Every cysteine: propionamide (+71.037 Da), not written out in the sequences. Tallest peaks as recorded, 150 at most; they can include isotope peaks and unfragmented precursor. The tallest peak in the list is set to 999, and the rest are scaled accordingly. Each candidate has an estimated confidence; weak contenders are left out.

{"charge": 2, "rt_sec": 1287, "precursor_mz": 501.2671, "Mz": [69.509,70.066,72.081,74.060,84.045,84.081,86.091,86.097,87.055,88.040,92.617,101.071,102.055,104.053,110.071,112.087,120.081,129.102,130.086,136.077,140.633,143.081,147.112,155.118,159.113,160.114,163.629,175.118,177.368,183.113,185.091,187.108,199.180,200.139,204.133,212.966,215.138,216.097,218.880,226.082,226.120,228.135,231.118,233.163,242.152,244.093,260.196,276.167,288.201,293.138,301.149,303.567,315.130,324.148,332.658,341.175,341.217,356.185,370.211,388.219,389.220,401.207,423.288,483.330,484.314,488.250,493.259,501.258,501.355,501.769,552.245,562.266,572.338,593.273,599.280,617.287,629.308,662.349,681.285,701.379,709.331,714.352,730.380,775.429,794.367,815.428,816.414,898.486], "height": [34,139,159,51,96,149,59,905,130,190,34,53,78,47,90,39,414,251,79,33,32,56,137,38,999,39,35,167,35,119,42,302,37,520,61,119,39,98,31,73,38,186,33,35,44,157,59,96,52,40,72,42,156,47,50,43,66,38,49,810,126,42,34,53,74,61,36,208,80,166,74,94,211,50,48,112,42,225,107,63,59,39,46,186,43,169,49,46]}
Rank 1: SVNEAIPSGK [confident]
PTMs: none
Calculated monoisotopic mass: 1000.5189 Da
Precursor mass error: +0.7 ppm
Matched intensity: 52%
Bond coverage: 6 of 9
Source protein: Kin of IRRE-like protein 1 (KIRREL1, A0AAA9SHE6)
Protein positions: 202-211
Organism: Bos taurus
Peaks accounted for:
  147.112 y1
  204.133 y2
  388.219 y4
  572.338 y6
  701.379 y7
  815.428 y8
  187.108 b2
  301.149 b3
  129.102 y1-H2O
  130.086 y1-NH3
  370.211 y4-H2O
  242.152 y5-H2O²⁺
  159.113 a2
  185.091 int(PS)
  216.097 int(NE-CO)
  226.082 int(NE-H2O)
  244.093 int(NE)
  315.130 int(NEA)
  70.066 P immonium
  72.081 V immonium
  84.045 E-H2O immonium
  84.081 K-NH3 immonium
  86.097 L/I immonium
  87.055 N immonium
  102.055 E immonium
  160.114 a2 13C
  389.220 y4 13C
Another precursor seems to contribute: M[Oxidation]KSQAFIEM[Oxidation]ETR/3 at m/z 501.57, with y1 175.118, y2 276.167, y4 552.245, b5 562.266, y5 681.285, b6 709.331, y6 794.367

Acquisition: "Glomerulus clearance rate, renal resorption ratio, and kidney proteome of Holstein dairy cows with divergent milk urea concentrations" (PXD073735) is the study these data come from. Sample from Bos taurus. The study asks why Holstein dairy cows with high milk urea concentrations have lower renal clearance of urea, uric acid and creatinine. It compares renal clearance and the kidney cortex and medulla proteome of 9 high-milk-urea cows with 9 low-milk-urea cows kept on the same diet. Experimental condition: strain: German Holstein; material: kidney cortex and medulla; medium: total mixed ration, 15% crude protein. Protease for the digest: trypsin. Data acquired on Q Exactive HF.